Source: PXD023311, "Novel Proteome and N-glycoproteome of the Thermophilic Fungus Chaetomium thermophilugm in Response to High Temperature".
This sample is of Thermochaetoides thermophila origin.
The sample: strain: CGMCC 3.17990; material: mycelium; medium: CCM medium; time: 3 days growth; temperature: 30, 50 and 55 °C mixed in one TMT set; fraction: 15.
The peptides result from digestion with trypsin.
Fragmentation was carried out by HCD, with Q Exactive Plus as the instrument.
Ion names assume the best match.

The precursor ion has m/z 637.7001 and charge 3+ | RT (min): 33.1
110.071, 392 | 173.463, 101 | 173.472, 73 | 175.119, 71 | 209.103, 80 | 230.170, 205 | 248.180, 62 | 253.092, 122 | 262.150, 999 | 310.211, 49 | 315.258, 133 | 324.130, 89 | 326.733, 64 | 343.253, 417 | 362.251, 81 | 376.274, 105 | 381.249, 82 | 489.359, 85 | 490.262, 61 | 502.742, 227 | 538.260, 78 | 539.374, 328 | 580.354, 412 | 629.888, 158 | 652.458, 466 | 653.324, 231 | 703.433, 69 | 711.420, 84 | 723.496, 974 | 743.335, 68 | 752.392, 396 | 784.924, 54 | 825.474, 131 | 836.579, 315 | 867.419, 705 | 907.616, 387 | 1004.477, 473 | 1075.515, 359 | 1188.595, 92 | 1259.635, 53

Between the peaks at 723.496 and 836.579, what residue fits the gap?
The peaks are 113.083 apart, matching leucine or isoleucine (L/I) with residue mass 113.084.

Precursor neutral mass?
Computed: 1910.078 Da. Method: (m/z − 1.00728) × 3.

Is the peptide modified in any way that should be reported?
Yes - a TMT 6/10/11-plex tag on the N-terminus.

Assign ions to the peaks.
175.119 y(1) +R, 262.150 y(2) +S, 490.262 y(4) +LD, 653.324 y(5) +Y, 752.392 y(6) +V, 867.419 y(7) +D, 1004.477 y(8) +H, 502.742 y(8)²⁺, 1075.515 y(9) +A, 538.260 y(9)²⁺, 1188.595 y(10) +I, 1259.635 y(11) +A, 784.924 y(14)²⁺ +PVL, 343.253 b(1) +(tmt)-I, 539.374 b(3) +PV, 652.458 b(4) +L, 723.496 b(5) +A, 836.579 b(6) +I, 907.616 b(7) +A, 580.354 b(9)²⁺ +HD, 629.888 b(10)²⁺ +V, 711.420 b(11)²⁺ +Y, 825.474 b(13)²⁺ +LD, 315.258 a(1), 209.103 int AH, 253.092 int HD, 310.211 int PVL, 324.130 int AHD, 381.249 int PVLA, 110.071 H immonium, 230.170 tag ion

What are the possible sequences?
1. (tmt)-IPVLAIAHDVYLDSR - 0.99

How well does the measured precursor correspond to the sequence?
Expected m/z 637.7016; deviation -2.3 ppm.